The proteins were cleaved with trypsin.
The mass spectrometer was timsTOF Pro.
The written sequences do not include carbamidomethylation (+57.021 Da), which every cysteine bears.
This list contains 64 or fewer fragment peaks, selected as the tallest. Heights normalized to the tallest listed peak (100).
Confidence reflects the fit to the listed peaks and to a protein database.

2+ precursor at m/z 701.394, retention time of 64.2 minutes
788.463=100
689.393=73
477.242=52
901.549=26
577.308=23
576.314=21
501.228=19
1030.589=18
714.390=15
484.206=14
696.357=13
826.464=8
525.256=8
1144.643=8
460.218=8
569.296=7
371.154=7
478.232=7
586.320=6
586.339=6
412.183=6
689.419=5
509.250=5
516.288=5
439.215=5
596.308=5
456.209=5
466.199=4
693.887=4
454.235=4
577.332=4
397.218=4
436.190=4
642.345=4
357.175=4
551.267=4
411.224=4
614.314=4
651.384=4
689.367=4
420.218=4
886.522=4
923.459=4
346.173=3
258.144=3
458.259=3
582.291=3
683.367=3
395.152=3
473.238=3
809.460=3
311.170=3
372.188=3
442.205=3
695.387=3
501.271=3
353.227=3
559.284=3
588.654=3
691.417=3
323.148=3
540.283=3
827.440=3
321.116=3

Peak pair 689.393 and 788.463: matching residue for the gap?
Gap of 99.070 observed, consistent with residue mass 99.068 for valine (V).

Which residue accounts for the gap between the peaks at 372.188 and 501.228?
The spacing of 129.040 matches glutamate (E), whose residue mass is 129.043.

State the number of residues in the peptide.
14 amino acid residues.

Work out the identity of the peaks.
420.218 y4, 477.242 y5 +G, 576.314 y6 +V, 689.393 y7 +L, 788.463 y8 +V, 901.549 y9 +I, 1030.589 y10 +E, 1144.643 y11 +N, 258.144 b3 +ASV, 372.188 b4 +N, 501.228 b5 +E, 614.314 b6 +I, 826.464 b8 +VL, 346.173 y3-NH3, 460.218 y5-NH3, 559.284 y6-NH3, 484.206 b5-NH3, 596.308 b6-H2O, 696.357 b7-NH3, 473.238 a5, 586.320 a6, 357.175 int(NEI)

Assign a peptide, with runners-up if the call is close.
ASVNEIVLVGGSTR
How sure: 99%
Next best: none

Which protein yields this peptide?
Probable heat shock protein ssa2 (ssa2, O59855), residues 327 to 340.

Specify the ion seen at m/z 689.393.
m/z 689.393 is identified as y7, representing the last 7 residues (LVGGSTR), charge 1+.

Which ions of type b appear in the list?
b3, b4, b5, b6 and b8.